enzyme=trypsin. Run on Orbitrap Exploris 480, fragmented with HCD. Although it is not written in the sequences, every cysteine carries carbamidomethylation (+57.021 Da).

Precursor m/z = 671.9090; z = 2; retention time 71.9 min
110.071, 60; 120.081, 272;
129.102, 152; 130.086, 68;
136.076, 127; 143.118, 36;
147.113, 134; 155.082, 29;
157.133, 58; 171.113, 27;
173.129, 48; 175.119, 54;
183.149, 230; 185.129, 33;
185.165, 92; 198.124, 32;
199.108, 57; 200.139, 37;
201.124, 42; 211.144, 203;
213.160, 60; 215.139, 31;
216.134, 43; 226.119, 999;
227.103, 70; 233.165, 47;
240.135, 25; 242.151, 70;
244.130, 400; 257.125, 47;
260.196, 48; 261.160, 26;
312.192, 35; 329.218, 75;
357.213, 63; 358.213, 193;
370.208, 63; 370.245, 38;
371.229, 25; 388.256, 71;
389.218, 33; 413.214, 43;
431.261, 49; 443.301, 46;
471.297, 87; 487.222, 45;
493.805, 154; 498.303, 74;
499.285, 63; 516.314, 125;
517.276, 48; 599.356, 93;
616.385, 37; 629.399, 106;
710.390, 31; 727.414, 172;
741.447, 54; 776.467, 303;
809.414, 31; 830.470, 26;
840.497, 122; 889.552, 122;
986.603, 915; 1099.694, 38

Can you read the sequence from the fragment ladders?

The precursor at m/z 671.9090, charge 2+, has a neutral mass of 1341.803 Da.

y series, read from the C-terminus, starting from water plus a proton (19.018):
y1 147.113: +128.095 = K
y2 260.196: +113.083 = L/I
y3 388.256: +128.060 = Q
y4 516.314: +128.058 = Q
y5 629.399: +113.085 = L/I
y6 776.467: +147.068 = F
y7 889.552: +113.085 = L/I
y8 986.603: +97.051 = P
y9 1099.694: +113.091 = L/I
The last y ion falls 243.12 short of MH+, which corresponds to perhaps D + K, or G + W, or R + S (order unknown)

b series read N-terminus first; origin at a proton (1.007):
b? 244.130: +243.123 = perhaps D + K, or R + S (order unknown)
b? 357.213: +113.083 = L/I

These singly charged ions give only part of the sequence: [243.123]LPLFLQQLK. L is written for L/I.

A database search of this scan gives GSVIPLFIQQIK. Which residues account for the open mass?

The gap of 243.123 is GSV, calculated 243.122.
Its calculated mass is 1341.802 Da, and the precursor gives 1341.803.

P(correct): 0.99
Interpreted peaks: 147.11 [y1], 260.20 [y2], 388.26 [y3], 516.31 [y4], 629.40 [y5], 776.47 [y6], 889.55 [y7], 986.60 [y8], 493.81 [y8^2], 1099.69 [y9], 244.13 [b3], 357.21 [b4], 129.10 [y1-H2O], 130.09 [y1-NH3], 370.25 [y3-H2O], 371.23 [y3-NH3], 498.30 [y4-H2O], 499.29 [y4-NH3], 226.12 [b3-H2O], 216.13 [a3], 329.22 [a4], 183.15 [IP-CO internal], 185.17 [VI-CO internal], 211.14 [IP internal], 213.16 [VI internal], 233.17 [LF-CO internal], 242.15 [IQ internal], 257.13 [QQ internal], 261.16 [LF internal], 358.21 [PLF internal], 370.21 [IQQ internal], 389.22 [FIQ internal], 471.30 [IPLF internal], 517.28 [FIQQ internal], 599.36 [PLFIQ internal], 727.41 [PLFIQQ internal], 120.08 [Imm-F]